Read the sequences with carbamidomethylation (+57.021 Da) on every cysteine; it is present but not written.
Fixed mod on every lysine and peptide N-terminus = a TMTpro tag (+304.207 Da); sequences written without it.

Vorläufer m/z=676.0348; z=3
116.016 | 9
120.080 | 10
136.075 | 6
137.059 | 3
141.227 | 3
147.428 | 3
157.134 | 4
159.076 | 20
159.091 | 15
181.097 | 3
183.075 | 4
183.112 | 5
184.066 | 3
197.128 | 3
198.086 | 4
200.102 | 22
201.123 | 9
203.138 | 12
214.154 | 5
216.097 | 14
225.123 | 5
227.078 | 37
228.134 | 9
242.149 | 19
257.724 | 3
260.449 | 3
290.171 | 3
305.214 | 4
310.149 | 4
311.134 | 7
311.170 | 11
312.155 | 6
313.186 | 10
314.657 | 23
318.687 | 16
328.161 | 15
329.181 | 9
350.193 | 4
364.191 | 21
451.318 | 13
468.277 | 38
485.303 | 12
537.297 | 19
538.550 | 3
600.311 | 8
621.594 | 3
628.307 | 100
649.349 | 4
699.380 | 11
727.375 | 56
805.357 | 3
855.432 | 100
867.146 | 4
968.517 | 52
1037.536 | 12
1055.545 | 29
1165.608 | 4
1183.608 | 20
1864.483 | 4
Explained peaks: 203.14 y2 +AL; 290.17 y3 +S; 468.28 b1 +Y; 628.31 b2 +C; 727.38 b3 +V; 855.43 b4 +Q; 968.52 b5 +L; 1055.55 b6 +S; 1183.61 b7 +Q; 1037.54 b6-18; 600.31 a2; 699.38 a3; 159.08 int. SA; 183.11 int. LS-18; 198.09 int. SQ-18; 200.10 int. QA; 201.12 int. LS; 214.15 int. QL-28; 216.10 int. SQ; 228.13 int. VQ; 242.15 int. QL; 311.17 int. QLS-18; 313.19 int. IQA; 328.16 int. QAQ; 329.18 int. QLS; 136.08 immonium Y; 305.21 intact tag
Possible sequences: {"YCVQLSQIQAQISAL": 0.99}
Modified residues: only the fixed ones | Calculated mass: 2025.0890 Da | Precursor mass error: -3.1 ppm | Explained intensity: 70% | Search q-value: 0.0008 | Source protein: Keratin, type I cytoskeletal 10 (KRT10, P13645) | Location: 400-414 | Observed mass: 2025.083 Da

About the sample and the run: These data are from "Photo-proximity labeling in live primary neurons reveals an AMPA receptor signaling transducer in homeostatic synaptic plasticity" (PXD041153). The sample material stems from Rattus norvegicus. Photo-proximity labeling with antibody-conjugated flavin photocatalysts was used in live primary rat neurons to biotinylate and recover proteins near the GluA1 subunit of AMPA receptors. Enriched proteins were quantified by TMT multiplexed proteomics to find interactors, leading to a calcium sensor involved in homeostatic plasticity. Experimental condition: material: primary neurons. Proteins were cut into peptides with trypsin. The peptides were measured on Orbitrap Exploris 480. Processing: isotope clusters collapsed and converted to charge 1; other peaks left as measured.